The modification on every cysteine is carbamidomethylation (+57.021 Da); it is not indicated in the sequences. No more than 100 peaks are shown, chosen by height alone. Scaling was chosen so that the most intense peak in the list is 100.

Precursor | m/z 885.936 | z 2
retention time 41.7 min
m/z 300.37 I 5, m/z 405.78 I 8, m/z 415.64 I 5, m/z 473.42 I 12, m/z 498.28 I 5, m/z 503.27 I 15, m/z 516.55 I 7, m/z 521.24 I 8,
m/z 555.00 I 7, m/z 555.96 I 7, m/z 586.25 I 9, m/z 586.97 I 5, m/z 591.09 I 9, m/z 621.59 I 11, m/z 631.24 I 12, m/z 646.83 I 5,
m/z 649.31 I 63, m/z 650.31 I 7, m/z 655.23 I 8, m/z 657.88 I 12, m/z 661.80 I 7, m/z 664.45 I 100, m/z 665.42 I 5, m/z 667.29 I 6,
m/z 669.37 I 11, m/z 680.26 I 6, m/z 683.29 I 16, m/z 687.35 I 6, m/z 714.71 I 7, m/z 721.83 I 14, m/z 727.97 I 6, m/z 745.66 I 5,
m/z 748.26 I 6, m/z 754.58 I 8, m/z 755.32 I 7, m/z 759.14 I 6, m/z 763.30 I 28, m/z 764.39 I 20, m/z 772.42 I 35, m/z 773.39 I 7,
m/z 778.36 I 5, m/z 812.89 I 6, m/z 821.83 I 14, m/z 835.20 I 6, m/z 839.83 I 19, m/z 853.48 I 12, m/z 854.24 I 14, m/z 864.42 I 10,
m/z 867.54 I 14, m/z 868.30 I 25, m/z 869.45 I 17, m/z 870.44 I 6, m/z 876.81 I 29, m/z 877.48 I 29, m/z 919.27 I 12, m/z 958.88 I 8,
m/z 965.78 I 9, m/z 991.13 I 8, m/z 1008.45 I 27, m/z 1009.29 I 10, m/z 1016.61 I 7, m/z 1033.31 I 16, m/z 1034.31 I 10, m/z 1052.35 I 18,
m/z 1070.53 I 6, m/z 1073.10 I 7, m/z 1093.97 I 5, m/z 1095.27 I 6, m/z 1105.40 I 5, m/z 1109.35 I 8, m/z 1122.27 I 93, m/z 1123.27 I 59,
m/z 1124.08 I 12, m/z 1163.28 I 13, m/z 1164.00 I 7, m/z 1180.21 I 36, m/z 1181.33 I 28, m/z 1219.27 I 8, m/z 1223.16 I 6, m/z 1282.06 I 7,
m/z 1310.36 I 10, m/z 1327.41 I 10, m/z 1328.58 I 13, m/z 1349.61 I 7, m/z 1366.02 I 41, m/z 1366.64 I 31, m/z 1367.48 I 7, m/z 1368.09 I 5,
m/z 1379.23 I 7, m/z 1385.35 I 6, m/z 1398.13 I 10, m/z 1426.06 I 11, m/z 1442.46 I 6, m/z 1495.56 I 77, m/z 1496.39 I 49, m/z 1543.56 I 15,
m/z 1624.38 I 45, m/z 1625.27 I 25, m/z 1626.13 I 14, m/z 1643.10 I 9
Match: GAVTDFFNRNPFEEK, 99%
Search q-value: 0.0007
Protein: Dihydroxy-acid dehydratase (ilvD, A0A2T5IEG6)
Position in protein: 556-570
Stretches of unproven order: G1-A2
Peak annotations:
y5: 649.31
y6: 763.30
y7: 919.27
y8: 1033.31
y9: 1180.21
y10: 1327.41
y10++: 664.45
y11: 1442.46
y11++: 721.83
y12: 1543.56
y12++: 772.42
y13++: 821.83
b6: 591.09
b9: 1008.45
b10: 1122.27
b11: 1219.27
b12: 1366.64
b13: 1495.56
b14: 1624.38
y5-H2O: 631.24
b8-NH3: 835.20
b10-NH3: 1105.40
b12-NH3: 1349.61
parent-H2O++: 876.81
y5 M+1: 650.31
b9 M+1: 1009.29
y8 M+1: 1034.31
b10 M+1: 1123.27
y9 M+1: 1181.33
b12 M+1: 1367.48
b13 M+1: 1496.39
b14 M+1: 1625.27

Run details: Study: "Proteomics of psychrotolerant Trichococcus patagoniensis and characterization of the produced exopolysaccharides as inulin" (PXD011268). Material from Trichococcus patagoniensis was analysed. Conditions of this sample: strain: DSM 18806T; material: cells; treatment: growth at 0 °C; extract: French press lysate, in-gel tryptic digest; fraction: gel slice b. Proteins were proteolysed with trypsin. Spectra were acquired by CID fragmentation; the instrument was LTQ Orbitrap. Fragment tolerance: 0.5 m/z.